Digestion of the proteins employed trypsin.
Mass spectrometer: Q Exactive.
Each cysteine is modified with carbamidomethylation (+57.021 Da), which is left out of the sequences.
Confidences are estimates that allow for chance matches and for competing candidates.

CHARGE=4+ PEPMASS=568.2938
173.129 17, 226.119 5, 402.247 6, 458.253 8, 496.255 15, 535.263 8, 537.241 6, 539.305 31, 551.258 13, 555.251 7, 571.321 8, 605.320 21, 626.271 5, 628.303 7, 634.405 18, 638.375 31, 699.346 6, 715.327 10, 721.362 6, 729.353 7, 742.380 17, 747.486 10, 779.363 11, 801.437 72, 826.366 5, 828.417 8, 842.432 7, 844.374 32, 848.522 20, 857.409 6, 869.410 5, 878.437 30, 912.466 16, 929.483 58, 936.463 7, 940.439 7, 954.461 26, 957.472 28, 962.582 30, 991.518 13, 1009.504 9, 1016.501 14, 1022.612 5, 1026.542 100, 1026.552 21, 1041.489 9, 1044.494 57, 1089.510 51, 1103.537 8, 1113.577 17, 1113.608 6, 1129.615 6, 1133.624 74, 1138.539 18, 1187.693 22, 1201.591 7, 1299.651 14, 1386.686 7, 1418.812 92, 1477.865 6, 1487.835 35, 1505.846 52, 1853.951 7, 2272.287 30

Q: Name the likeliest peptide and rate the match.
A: SLDTLDRDQLSPQYVHNLR
Match confidence: 0.99

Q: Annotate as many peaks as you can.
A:
402.247 y3
539.305 y4
638.375 y5
801.437 y6
929.483 y7
1026.552 y8
1113.577 y9
1853.951 y15
1044.494 b9
699.346 b18^3
912.466 y7-17
1009.504 y8-17
605.320 y10-17^2
857.409 b15-18^2
173.129 a2
1016.501 a9